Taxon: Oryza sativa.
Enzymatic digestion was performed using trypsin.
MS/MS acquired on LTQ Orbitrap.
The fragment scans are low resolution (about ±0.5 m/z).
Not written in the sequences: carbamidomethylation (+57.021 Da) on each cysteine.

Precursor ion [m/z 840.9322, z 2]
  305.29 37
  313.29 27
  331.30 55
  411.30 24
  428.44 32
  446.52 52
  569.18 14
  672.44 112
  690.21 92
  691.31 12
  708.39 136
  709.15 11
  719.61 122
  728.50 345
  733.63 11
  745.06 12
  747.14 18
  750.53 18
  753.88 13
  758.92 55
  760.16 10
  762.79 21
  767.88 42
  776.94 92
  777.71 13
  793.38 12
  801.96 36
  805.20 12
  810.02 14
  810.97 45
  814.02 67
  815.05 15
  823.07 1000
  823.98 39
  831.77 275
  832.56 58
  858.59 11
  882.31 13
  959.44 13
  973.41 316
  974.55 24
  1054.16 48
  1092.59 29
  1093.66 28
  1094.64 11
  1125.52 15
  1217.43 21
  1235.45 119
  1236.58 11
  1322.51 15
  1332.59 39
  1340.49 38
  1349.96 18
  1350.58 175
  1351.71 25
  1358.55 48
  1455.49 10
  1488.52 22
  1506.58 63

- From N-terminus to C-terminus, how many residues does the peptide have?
  14 residues long.

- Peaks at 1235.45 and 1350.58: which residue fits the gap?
  Peak-to-peak difference 115.13; matches aspartate (D), residue mass 115.03.

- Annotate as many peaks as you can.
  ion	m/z
b3-H2O	305.29
y2-H2O	313.29
y2	331.30
y5-H2O	690.21
y5	708.39
y12-H2O^2+	719.61
y12^2+	728.50
y13-H2O^2+	767.88
y13^2+	776.94
y6	823.07
y6 M+1	823.98
precursor-H2O^2+	831.77
b9	973.41
b9 M+1	974.55
a10	1092.59
b11-H2O	1217.43
b11	1235.45
b11 M+1	1236.58
b12-H2O	1332.59
y11-H2O	1340.49
b12	1350.58
b12 M+1	1351.71
y11	1358.55
b13-H2O	1488.52
b13	1506.58

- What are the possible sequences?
  KPPGFAFIDFDDRR
Reliability: 0.99
Other possibilities: none close

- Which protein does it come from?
  Serine/arginine-rich splicing factor RSZ21A (RSZ21A, Q69KL9), residues 36 to 49 (shared; other genes: 3).